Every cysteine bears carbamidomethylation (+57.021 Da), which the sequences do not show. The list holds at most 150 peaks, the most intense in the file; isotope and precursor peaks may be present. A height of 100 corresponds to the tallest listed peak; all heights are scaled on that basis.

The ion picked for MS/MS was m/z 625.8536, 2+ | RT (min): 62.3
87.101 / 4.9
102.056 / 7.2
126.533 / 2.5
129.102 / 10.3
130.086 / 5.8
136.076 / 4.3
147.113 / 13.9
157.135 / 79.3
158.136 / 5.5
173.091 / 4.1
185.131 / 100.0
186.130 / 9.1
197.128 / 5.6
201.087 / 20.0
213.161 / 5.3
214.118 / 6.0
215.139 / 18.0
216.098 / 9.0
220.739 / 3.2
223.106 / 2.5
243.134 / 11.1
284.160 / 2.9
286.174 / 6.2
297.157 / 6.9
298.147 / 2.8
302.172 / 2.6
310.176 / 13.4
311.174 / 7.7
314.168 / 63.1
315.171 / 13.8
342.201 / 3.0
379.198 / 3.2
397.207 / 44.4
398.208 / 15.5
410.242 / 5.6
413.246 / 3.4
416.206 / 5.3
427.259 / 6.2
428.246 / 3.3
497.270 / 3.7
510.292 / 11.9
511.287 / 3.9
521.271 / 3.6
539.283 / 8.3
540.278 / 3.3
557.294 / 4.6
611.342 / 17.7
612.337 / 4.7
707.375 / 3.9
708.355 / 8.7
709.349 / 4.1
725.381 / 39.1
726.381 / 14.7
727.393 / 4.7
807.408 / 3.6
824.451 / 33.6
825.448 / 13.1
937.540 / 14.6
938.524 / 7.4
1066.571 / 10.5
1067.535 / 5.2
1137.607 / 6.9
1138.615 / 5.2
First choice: IAELVNTISYK
Probability correct: 0.99
Mods: none
Chemical formula: C57H95N13O18
Mass error: +0.7 ppm
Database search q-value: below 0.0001
Source protein: Trans-2-decenoyl-[acyl-carrier-protein] isomerase (fabM, Q8DR19)
Residues: 83-93
Species: Streptococcus pneumoniae
Neutral mass: 1249.693 Da
Order not shown by the fragments: none
Fragment assignments:
imm(E)	102.06
y1-H2O	129.10
y1-NH3	130.09
imm(Y)	136.08
y1	147.11
a2	157.14
a2 13C	158.14
int. AE-CO	173.09
b2	185.13
int. TI-H2O	197.13
int. AE	201.09
int. LV	213.16
int. VN	214.12
int. TI	215.14
int. NT	216.10
int. EL	243.13
int. TIS-H2O	284.16
a3	286.17
int. TIS	302.17
y2	310.18
b3	314.17
b3 13C	315.17
int. ELV	342.20
y3-H2O	379.20
y3	397.21
y3 13C	398.21
b4	427.26
y4	510.29
y5	611.34
y6-H2O	707.38
y6-NH3	708.36
y6	725.38
y6 13C	726.38
y7	824.45
y7 13C	825.45
y8	937.54
y9	1066.57
y10	1137.61
y10 13C	1138.62

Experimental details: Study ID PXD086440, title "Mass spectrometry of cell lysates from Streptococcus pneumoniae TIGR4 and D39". Organisms in this study: Streptococcus pneumoniae TIGR4 and Streptococcus pneumoniae D39. Conditions of this sample: strain: D39; genotype: wild type; material: cell lysate; extract: size-exclusion fractions 4-5, >10 kDa, SDS-PAGE band. The protein sample was treated with trypsin for digestion. Mass spectrometer: Q Exactive HF.